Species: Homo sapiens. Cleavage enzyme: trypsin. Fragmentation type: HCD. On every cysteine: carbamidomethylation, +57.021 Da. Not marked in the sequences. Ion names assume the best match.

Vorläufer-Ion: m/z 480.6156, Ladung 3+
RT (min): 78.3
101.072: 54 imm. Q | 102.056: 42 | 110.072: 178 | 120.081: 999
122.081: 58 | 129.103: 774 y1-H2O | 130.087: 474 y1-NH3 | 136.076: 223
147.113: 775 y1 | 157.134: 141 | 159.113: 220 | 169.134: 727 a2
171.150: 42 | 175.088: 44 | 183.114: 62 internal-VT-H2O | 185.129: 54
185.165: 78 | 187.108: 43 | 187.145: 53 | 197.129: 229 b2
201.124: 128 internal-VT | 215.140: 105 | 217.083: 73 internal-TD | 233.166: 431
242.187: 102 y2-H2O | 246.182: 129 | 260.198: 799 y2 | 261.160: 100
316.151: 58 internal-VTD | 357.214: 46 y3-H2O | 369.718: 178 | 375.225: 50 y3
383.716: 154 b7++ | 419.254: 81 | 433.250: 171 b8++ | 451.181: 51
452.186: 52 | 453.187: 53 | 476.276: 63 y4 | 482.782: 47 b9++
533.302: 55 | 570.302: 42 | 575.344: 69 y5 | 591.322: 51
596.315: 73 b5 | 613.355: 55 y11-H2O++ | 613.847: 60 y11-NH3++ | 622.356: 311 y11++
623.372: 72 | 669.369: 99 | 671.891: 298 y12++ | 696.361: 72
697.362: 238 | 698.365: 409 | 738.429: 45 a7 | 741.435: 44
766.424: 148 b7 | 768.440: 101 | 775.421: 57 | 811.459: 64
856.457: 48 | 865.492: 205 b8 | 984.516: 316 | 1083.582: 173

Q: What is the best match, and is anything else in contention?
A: PVQDRGLVVTDLK (99%)

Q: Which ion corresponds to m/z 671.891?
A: m/z: 671.891 | Ion: y12++ | Description: the last 12 residues (VQDRGLVVTDLK), charge 2+

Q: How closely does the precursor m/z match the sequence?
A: Compared with the calculated m/z (480.6121), the error amounts to +7.3 ppm.